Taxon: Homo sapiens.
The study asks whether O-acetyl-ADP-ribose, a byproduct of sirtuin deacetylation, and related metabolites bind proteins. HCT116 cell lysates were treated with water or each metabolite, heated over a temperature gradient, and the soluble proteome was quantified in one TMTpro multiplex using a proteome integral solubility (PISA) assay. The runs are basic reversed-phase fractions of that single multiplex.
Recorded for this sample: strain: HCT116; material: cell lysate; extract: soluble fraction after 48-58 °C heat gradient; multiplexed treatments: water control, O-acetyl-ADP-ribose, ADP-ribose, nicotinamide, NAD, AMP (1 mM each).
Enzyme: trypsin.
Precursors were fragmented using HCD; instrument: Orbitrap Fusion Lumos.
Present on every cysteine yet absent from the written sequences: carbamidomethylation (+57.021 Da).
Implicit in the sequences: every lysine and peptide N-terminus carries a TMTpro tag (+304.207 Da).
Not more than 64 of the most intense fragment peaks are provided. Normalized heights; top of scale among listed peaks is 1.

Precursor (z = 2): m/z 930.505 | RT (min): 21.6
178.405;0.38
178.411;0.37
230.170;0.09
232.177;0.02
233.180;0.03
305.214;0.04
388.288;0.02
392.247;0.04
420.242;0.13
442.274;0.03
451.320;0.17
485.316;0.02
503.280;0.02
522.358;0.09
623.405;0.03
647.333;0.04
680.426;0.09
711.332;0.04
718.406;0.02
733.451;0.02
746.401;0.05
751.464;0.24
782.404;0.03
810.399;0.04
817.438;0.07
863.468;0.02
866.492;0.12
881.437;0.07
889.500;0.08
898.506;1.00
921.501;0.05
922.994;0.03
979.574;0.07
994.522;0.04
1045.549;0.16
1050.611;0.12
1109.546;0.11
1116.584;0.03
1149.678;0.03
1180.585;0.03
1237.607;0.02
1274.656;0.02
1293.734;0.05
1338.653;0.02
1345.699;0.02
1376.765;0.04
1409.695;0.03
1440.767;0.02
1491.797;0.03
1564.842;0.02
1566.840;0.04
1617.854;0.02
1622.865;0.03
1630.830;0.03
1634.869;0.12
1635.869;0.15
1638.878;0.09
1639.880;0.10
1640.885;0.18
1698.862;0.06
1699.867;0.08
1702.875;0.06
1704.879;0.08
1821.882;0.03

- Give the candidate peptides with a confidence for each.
  DM(+15.99)GSVALDAGTAK - near certain

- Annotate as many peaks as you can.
  305.214 (intact tag) | 392.247 (a1) | 420.242 (b1) | 451.320 (y1) | 503.280 (b2-CH4SO) | 522.358 (y2) | 623.405 (y3) | 647.333 (b4-CH4SO) | 680.426 (y4) | 711.332 (b4) | 733.451 (y5-H2O) | 746.401 (b5-CH4SO) | 751.464 (y5) | 782.404 (a5) | 810.399 (b5) | 817.438 (b6-CH4SO) | 866.492 (y6) | 881.437 (b6) | 898.506 (parent-CH4SO^2+) | 921.501 (parent-H2O^2+) | 979.574 (y7) | 994.522 (b7) | 1045.549 (b8-CH4SO) | 1050.611 (y8) | 1109.546 (b8) | 1116.584 (b9-CH4SO) | 1149.678 (y9) | 1180.585 (b9) | 1237.607 (b10) | 1274.656 (b11-CH4SO) | 1293.734 (y11) | 1338.653 (b11) | 1345.699 (b12-CH4SO) | 1376.765 (y12-CH4SO) | 1409.695 (b12) | 1440.767 (y12)

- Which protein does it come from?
  GPN-loop GTPase 1 (GPN1, Q9HCN4), residues 298 to 310.

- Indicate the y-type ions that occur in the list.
  y1, y2, y3, y4, y5, y6, y7, y8, y9, y11 and y12.

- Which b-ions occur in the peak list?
  b1, b4, b5, b6, b7, b8, b9, b10, b11 and b12.